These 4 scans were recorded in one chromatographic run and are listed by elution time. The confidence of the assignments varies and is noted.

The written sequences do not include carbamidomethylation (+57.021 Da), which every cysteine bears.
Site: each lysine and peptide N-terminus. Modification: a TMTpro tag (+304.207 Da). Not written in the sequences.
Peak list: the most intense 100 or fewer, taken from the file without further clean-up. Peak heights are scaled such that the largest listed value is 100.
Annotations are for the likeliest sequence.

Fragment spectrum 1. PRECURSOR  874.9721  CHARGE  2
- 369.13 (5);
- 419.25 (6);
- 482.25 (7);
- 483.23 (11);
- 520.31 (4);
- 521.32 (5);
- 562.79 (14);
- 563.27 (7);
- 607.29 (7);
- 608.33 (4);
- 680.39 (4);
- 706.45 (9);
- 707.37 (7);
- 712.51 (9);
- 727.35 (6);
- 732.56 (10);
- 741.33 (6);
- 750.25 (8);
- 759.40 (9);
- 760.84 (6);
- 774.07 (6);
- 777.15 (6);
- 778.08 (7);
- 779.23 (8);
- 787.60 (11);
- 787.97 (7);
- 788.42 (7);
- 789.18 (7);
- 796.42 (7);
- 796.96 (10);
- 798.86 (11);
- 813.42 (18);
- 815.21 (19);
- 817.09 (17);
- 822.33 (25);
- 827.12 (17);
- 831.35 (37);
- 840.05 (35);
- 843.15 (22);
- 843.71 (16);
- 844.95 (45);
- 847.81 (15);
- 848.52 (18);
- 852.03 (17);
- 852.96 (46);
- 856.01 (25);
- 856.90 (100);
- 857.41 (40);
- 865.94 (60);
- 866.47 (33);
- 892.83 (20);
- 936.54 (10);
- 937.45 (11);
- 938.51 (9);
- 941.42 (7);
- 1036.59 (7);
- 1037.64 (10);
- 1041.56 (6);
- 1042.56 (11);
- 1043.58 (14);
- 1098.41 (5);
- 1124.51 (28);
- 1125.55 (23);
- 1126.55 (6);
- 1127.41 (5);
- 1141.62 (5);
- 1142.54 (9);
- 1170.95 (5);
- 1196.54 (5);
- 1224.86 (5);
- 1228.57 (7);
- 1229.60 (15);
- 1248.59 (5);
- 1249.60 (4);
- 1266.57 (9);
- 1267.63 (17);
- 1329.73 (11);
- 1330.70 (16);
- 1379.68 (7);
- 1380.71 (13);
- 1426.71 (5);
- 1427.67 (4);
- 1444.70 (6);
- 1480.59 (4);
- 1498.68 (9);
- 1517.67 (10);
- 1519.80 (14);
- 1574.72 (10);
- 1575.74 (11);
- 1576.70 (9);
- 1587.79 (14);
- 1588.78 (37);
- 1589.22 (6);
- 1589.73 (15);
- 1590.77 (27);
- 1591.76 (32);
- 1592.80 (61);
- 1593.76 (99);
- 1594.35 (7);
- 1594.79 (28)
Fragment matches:
ion	m/z
y3	369.13
y4	482.25
y6	712.51
y9	1041.56
y9^2	521.32
b1	419.25
b2	520.31
b3	607.29
b4	706.45
b6	936.54
b9-NH3	1248.59
b11-NH3	1498.68
parent-NH3^2	865.94
b9-NH3 13C	1249.60
Rank 1: NTSVTEVTELHGR selected as M+2
Match probability: 50%

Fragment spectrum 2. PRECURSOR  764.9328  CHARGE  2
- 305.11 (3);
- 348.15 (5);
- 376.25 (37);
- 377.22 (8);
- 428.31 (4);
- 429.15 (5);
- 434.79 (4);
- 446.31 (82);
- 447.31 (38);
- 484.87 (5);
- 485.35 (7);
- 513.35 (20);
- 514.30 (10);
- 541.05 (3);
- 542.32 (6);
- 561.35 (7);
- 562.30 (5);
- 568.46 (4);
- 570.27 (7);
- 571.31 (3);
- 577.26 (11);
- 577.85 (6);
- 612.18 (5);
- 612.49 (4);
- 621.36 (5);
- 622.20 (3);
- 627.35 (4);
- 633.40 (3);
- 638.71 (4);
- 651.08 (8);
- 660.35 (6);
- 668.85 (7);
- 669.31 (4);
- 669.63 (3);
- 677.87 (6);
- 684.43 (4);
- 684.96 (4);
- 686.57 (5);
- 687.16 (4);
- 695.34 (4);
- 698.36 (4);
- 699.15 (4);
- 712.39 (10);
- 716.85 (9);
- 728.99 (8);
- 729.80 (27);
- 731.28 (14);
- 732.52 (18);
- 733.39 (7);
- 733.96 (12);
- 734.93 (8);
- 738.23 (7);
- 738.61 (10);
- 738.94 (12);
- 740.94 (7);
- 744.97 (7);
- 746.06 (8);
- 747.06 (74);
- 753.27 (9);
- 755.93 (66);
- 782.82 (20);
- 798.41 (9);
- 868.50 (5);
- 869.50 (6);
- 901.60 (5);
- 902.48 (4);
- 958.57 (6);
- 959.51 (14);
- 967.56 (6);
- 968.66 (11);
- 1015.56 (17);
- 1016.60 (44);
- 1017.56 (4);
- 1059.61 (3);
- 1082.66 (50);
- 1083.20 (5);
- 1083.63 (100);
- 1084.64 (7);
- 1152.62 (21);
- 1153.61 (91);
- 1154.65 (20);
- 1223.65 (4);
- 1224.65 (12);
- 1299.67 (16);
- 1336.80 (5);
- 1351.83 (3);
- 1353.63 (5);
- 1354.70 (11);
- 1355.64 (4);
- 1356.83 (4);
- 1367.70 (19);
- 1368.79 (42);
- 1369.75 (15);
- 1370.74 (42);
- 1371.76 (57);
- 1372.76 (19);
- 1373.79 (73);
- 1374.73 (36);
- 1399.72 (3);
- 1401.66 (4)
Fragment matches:
ion	m/z
y4	446.31
y5	561.35
y6	660.35
y7	731.28
y9	901.60
y10	958.57
y11	1015.56
y12	1152.62
b1	376.25
b2	513.35
b3	570.27
b4	627.35
b5	684.43
b7	868.50
b8	967.56
b9	1082.66
b10	1153.61
y4-H2O	428.31
a2	485.35
a3	542.32
b10^2 or y12^2	577.26
b1 13C	377.22
b3 13C	571.31
b10 13C	1154.65
Rank 1: AHGGGIAVDASLR selected as M+1
Match probability: 99%
Theoretical neutral mass: 1526.8490 Da | Matched intensity: 29%

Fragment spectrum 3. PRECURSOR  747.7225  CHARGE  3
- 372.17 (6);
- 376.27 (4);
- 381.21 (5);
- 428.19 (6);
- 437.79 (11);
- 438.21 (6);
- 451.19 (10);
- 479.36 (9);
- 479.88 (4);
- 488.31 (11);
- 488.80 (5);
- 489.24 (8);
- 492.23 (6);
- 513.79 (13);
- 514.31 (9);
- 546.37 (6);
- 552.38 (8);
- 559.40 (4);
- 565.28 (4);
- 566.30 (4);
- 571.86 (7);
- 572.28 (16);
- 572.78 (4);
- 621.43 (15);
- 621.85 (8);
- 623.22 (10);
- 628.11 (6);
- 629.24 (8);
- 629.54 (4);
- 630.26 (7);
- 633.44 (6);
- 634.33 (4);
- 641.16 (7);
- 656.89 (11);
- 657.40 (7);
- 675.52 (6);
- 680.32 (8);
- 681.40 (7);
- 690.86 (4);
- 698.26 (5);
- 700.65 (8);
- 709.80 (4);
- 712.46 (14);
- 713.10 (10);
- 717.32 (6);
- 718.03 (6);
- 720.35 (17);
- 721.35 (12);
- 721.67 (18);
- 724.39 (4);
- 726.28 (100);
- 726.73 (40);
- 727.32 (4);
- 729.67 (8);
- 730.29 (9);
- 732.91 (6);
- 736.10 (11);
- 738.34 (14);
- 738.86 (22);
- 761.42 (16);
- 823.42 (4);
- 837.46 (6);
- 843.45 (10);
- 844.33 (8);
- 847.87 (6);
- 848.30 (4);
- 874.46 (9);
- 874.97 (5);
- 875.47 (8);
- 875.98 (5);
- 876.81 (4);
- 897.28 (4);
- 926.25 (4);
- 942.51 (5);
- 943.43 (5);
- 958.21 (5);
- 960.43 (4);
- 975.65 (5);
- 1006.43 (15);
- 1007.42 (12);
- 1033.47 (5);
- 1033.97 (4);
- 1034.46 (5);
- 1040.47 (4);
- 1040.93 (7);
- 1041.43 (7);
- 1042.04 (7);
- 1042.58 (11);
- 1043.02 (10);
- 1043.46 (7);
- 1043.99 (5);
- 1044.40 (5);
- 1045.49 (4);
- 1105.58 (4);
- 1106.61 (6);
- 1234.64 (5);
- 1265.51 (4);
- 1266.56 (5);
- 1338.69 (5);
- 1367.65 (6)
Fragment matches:
ion	m/z
y4	492.23
y5	629.24
y7	843.45
y8	1006.43
y9	1105.58
y10	1265.51
b1	376.27
b3	546.37
b5	761.42
b6	874.46
b6^2	437.79
b7	975.65
b9	1234.64
y6-H2O	726.28
Rank 1: AIGSQLTCVYVDHGLM(ox)R selected as M+1
Match probability: 99%
Theoretical neutral mass: 2239.1414 Da | Matched intensity: 24% | Taxon: Streptomyces formicae

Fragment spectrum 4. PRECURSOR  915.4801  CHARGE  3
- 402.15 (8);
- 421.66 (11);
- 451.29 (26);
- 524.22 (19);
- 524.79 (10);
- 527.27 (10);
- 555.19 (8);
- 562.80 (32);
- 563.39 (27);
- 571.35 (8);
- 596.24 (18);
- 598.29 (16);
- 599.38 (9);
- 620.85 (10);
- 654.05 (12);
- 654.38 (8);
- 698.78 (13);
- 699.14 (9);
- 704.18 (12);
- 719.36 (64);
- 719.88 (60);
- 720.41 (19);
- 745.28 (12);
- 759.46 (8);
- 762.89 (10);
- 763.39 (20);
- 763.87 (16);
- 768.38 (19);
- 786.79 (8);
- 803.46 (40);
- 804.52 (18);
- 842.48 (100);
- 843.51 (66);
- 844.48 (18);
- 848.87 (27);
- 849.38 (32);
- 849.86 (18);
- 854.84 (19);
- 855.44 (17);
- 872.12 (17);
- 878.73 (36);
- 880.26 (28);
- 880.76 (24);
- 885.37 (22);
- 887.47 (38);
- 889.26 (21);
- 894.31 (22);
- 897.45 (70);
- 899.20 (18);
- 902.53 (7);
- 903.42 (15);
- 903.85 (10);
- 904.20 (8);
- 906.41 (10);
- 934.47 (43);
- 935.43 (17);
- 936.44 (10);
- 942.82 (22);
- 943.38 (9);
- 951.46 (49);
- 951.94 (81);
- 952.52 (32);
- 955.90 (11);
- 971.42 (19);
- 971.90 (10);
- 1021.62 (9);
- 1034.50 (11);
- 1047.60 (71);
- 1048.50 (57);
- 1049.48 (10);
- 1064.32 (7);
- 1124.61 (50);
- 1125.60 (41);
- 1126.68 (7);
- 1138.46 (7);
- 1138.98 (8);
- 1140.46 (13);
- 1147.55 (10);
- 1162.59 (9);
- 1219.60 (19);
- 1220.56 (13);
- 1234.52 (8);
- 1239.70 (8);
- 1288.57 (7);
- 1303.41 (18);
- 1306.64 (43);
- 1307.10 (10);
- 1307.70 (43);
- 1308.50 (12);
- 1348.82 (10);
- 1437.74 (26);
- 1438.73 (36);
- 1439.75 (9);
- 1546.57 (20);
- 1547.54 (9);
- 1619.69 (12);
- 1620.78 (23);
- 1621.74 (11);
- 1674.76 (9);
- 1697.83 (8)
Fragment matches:
ion	m/z
y1	451.29
y2	598.29
y4	842.48
y7	1124.61
y7^2	562.80
y8	1239.70
y10	1437.74
y10^2	719.36
y11^2	763.39
y13^2	849.38
y15^2	971.42
b5	803.46
b6	934.47
b7	1047.60
b9	1219.60
b10	1306.64
b10^2	654.05
b13	1619.69
b16^2	951.94
b19^2	1147.55
b10-H2O	1288.57
b18-H2O^2	1064.32
b8 or y19^2	1162.59
b5 13C	804.52
y4 13C	843.51
b6 13C	935.43
b7 13C	1048.50
y7 13C	1125.60
b9 13C	1220.56
Rank 1: DANVVMIN(deam)GSPTDPNAPFFK selected as M+1
Match probability: 90%
Theoretical neutral mass: 2742.4184 Da | Matched intensity: 44% | Taxon: Streptomyces formicae

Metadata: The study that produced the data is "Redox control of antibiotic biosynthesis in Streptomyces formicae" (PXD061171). The sample comes from Streptomyces formicae. Sample details: material: whole-cell biomass; medium: SFM agar; time: 5 days growth. Digest: trypsin. Measured on Orbitrap Eclipse (CID). Fragments were measured at unit resolution, so match them within 0.5 m/z.